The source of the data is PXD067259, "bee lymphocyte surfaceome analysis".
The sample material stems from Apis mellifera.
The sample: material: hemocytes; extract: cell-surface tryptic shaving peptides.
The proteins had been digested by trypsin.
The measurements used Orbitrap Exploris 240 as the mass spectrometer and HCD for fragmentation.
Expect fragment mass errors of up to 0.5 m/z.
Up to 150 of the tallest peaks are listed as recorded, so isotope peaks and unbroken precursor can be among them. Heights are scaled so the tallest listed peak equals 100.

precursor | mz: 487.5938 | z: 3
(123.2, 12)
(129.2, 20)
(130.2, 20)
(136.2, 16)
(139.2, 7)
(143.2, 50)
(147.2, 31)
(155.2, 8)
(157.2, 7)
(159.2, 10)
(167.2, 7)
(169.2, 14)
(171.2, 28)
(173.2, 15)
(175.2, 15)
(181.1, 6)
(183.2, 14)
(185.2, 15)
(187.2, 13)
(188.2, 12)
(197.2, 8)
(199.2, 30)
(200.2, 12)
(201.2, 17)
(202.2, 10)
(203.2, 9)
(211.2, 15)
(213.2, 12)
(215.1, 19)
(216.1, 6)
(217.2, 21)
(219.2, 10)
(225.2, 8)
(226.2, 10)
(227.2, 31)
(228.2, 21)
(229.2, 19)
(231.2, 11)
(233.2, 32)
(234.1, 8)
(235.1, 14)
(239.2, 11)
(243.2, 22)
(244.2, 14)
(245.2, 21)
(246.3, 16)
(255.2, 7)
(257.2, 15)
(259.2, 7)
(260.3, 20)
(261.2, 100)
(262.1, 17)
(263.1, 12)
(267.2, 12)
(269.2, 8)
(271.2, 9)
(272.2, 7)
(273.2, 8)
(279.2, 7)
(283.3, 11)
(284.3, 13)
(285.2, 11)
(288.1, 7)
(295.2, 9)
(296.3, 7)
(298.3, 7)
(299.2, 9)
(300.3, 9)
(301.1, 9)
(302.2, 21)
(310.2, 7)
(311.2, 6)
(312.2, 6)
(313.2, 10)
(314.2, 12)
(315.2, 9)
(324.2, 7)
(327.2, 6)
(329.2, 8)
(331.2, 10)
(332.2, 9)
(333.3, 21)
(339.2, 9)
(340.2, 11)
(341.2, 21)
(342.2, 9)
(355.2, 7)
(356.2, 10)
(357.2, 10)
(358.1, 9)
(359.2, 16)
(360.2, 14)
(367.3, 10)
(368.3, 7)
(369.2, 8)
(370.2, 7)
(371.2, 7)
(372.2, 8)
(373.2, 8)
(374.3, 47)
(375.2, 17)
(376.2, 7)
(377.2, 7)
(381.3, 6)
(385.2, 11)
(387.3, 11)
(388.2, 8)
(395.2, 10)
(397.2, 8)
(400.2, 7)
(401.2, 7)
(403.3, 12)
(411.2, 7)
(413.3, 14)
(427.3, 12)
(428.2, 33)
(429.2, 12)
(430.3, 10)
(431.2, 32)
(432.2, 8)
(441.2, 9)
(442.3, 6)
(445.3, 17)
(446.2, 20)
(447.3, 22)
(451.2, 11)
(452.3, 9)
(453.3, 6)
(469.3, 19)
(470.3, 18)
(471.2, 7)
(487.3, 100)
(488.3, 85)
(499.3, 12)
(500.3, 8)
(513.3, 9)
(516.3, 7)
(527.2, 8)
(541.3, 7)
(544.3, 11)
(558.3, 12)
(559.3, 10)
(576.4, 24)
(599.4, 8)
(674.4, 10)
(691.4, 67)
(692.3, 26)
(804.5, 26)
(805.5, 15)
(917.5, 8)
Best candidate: AVMELLIDENSVK 99%
Formula: C63H109N15O22S
Calculated monoisotopic mass: 1459.7592 Da
Precursor mass error: +0.2 ppm
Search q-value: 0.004
Taxon: Apis mellifera
Measured neutral mass: 1459.760 Da
Fragment annotation:
129.2	y1-18
143.2	a2
147.2	y1
167.2	y3^2
171.2	b2
246.3	y2
302.2	b3
329.2	b6^2
333.3	y3
413.3	b4-18
431.2	b4
432.2	b4 isotope
447.3	y4
544.3	b5
558.3	y5-18
576.4	y5
691.4	y6
692.3	y6 isotope
804.5	y7
805.5	y7 isotope
917.5	y8